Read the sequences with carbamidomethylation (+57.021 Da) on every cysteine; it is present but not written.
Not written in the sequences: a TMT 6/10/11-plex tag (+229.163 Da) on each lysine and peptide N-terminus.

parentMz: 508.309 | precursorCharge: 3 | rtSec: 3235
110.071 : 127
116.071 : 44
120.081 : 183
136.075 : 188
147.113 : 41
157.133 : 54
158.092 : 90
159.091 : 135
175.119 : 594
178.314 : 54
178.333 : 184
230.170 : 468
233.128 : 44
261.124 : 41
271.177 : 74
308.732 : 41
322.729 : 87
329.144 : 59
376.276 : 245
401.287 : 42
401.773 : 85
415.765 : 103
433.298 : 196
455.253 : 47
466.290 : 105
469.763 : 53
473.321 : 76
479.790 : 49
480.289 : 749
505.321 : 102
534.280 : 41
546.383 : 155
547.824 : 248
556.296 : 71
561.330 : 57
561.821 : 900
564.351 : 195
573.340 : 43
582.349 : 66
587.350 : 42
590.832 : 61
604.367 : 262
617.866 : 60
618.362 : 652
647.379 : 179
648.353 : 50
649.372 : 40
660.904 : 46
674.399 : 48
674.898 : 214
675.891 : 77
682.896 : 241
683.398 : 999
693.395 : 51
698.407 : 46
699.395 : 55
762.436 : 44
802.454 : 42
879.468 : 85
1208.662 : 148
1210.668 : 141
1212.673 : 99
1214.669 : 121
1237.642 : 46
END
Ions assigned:
- b5++, 561.821
- b4++, 480.289
- b6++, 618.362
- y1, 175.119
- intact tag, 230.170
- b7++, 674.898
- y4, 564.351
- Y immonium, 136.075
- W immonium, 159.091
- b3++, 415.765
- y1-NH3, 158.092
- b2++, 322.729
- y6, 879.468
- y2-NH3, 271.177
- y5, 693.395
- y3, 401.287
Likeliest peptide: GKWEYLIR
Certainty: very high
Modified residues: only the fixed ones; Elemental formula: C67[13C]8H117N15[15N]2O16; Explained intensity: 46%; Backbone bonds with an ion: 6 of 7; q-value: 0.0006; From protein: Chromodomain Y-like protein 2 (CDYL2, Q8N8U2); Residues: 21-28; Measured neutral mass: 1521.905 Da

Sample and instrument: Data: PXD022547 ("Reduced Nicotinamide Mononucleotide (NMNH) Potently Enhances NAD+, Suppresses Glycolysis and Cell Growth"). Derived from Homo sapiens. Digestion enzyme: trypsin. MS instrument: Orbitrap Fusion Lumos | fragmentation: HCD.